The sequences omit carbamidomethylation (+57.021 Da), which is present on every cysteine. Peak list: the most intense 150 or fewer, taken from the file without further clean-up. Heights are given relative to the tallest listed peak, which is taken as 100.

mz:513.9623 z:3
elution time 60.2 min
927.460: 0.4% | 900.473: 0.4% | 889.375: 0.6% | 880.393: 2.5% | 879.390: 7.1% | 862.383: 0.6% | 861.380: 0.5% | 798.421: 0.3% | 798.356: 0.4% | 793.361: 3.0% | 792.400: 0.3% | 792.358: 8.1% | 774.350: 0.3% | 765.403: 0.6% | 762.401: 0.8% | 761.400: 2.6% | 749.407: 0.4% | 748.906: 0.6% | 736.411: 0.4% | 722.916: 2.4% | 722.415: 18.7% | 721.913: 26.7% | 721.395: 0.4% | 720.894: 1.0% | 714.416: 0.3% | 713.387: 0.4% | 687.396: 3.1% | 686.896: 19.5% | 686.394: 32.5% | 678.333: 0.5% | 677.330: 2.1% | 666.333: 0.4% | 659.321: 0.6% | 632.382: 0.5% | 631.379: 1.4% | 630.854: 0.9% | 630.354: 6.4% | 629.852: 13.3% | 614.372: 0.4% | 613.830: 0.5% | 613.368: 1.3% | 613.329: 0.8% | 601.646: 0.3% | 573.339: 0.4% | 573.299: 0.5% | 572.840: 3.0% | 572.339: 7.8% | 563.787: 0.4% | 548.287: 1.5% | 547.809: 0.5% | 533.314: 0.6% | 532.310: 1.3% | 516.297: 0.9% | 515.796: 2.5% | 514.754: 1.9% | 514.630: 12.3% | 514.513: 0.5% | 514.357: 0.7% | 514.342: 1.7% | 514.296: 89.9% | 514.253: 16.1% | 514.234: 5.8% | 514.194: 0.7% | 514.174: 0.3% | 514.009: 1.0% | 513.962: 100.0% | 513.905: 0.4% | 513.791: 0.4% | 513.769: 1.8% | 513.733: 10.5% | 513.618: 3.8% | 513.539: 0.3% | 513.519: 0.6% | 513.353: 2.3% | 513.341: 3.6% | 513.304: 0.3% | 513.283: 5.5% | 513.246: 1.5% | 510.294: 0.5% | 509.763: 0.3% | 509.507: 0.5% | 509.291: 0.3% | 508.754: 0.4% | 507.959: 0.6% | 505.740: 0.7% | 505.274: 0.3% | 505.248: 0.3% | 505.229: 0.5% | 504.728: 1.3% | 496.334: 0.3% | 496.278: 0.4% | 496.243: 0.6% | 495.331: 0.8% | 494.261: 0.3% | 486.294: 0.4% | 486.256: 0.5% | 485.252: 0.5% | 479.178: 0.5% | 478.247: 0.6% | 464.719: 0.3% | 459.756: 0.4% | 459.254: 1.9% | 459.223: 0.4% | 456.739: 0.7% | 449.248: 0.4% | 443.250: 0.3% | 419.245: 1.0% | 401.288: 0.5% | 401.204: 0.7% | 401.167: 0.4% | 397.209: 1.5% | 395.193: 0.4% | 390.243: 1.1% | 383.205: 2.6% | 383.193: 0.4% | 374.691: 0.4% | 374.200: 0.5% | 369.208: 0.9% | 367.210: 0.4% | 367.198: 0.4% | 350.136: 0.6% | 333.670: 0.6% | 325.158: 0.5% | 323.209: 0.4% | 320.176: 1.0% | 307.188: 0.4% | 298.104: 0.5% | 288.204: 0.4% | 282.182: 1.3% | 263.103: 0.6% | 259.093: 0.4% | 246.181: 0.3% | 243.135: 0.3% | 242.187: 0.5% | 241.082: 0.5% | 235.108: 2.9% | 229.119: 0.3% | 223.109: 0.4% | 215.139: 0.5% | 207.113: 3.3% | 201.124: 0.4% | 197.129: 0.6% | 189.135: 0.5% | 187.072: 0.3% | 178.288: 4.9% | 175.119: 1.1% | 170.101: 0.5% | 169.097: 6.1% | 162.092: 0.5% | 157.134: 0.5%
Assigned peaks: 175.119 y1+, 478.247 y4+, 761.400 y7+, 459.254 y8++, 515.796 y9++, 572.339 y10++, 629.852 y11++, 686.394 y12++, 721.913 y13++, 169.097 b2+, 282.182 b3+, 397.209 b4+, 510.294 b5+, 390.243 b7++, 900.473 y8-NH3+, 507.959 precursor-H2O+++, 513.962 precursor+++, 201.124 internal VT, 229.119 internal LD, 170.101 b2+ iso1, 459.756 y8++ iso1, 516.297 y9++ iso1, 572.840 y10++ iso1, 573.339 y10++ iso2, 630.354 y11++ iso1, 630.854 y11++ iso2, 686.896 y12++ iso1, 687.396 y12++ iso2, 722.415 y13++ iso1, 722.916 y13++ iso2, 762.401 y7+ iso1
Best hit: PALDLIRPSVTAMR (confidence 99%)
Theoretical neutral mass: 1538.8603 Da
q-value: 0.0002
Observed mass: 1538.865 Da

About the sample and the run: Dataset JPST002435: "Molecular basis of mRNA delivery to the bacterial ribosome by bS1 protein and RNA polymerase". The sample analysed here came from Escherichia coli. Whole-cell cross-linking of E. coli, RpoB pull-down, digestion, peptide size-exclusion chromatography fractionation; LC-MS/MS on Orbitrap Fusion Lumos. Sample conditions: fraction: peptide SEC fraction 9. The peptides come from proteins digested with trypsin. Instrument and fragmentation method: Orbitrap Fusion Lumos, HCD.